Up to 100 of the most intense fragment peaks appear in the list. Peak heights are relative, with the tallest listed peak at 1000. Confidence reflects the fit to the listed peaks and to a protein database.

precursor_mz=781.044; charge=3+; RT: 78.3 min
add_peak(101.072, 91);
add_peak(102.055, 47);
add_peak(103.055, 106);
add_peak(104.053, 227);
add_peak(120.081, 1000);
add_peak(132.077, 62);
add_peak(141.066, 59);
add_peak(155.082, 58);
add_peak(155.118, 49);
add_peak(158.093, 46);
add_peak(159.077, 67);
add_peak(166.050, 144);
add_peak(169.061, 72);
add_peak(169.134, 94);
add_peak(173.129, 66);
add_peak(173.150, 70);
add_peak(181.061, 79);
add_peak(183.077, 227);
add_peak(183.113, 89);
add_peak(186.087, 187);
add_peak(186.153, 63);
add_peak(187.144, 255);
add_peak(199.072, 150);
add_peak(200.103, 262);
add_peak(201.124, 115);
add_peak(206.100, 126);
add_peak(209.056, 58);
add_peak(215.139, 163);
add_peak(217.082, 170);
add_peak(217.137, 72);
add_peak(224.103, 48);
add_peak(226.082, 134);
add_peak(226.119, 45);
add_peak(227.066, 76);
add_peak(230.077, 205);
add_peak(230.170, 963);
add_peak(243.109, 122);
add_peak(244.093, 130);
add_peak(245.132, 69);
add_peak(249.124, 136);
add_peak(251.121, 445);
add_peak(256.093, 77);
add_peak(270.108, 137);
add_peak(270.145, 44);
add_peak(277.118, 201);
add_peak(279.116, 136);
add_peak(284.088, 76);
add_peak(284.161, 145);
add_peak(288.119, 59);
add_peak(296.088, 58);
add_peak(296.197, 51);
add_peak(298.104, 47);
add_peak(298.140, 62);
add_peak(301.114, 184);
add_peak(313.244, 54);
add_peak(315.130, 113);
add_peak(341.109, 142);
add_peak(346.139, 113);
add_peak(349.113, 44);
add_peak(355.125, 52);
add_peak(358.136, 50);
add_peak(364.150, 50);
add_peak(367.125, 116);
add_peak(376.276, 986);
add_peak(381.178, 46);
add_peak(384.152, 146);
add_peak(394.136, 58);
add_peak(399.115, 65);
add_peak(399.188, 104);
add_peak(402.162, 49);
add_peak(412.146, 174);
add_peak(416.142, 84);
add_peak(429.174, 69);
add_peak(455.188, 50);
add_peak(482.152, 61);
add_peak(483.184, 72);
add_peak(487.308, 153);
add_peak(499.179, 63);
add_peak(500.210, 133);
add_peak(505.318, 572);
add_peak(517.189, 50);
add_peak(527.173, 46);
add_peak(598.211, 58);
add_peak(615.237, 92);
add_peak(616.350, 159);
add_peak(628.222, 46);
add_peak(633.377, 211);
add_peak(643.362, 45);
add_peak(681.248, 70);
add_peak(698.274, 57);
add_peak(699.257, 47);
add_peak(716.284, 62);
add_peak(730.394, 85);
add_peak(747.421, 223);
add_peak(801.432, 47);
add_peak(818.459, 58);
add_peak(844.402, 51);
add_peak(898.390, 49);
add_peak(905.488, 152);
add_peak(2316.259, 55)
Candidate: AQDNADTVTIMFESANQEK(tmt)
Assignment confidence: high, 98%
PTMs: a TMT 6/10/11-plex tag on K19 | Calculated monoisotopic mass: 2340.1106 Da | Matched intensity: 76% | Bond coverage: 12 of 18 | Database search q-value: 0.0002 | Species: Drosophila melanogaster | Observed mass: 2340.110 Da
Matched peaks:
- imm(Q), 101.072
- imm(E), 102.055
- imm(M), 104.053
- imm(F), 120.081
- SA-H2O internal, 141.066
- NA-CO internal, 158.093
- SA internal, 159.077
- TV-CO internal, 173.129
- b2-NH3, 183.077
- TV-H2O internal, 183.113
- NA internal, 186.087
- TI-CO internal, 187.144
- DT-H2O internal, 199.072
- b2, 200.103
- TV internal, 201.124
- TI internal, 215.139
- DT internal, 217.082
- IM-CO internal, 217.137
- DN internal, 230.077
- intact tag, 230.170
- NQ internal, 243.109
- QD internal, 244.093
- IM internal, 245.132
- FE-CO internal, 249.124
- MF-CO internal, 251.121
- ADT-H2O internal, 270.108
- FE internal, 277.118
- MF internal, 279.116
- ADT internal, 288.119
- b3-NH3, 298.104
- DNA internal, 301.114
- b3, 315.130
- FES-H2O internal, 346.139
- QDN internal, 358.136
- FES internal, 364.150
- y1, 376.276
- NADT internal, 402.162
- b4-NH3, 412.146
- DNAD internal, 416.142
- b4, 429.174
- b5-NH3, 483.184
- y2-H2O, 487.308
- b5, 500.210
- y2, 505.318
- b6-NH3, 598.211
- b6, 615.237
- y3-NH3, 616.350
- y3, 633.377
- b7-H2O, 698.274
- b7-NH3, 699.257
- b7, 716.284
- y4-NH3, 730.394
- y4, 747.421
- y5-NH3, 801.432
- y5, 818.459
- b9-H2O, 898.390
- y6, 905.488

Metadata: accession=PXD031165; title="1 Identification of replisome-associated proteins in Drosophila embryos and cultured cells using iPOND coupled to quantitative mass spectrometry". The sample analysed here came from Drosophila melanogaster. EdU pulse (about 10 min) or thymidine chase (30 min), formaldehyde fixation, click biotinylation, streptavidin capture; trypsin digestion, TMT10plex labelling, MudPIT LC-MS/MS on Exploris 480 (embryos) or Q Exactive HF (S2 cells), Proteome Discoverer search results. Recorded for this sample: material: whole embryos; time: 3-5 h after egg laying (post-MZT); extract: iPOND streptavidin pull-down of EdU-labelled nascent chromatin; multiplexed conditions: EdU pulse and thymidine chase replicates. Enzyme: trypsin. These are HCD spectra.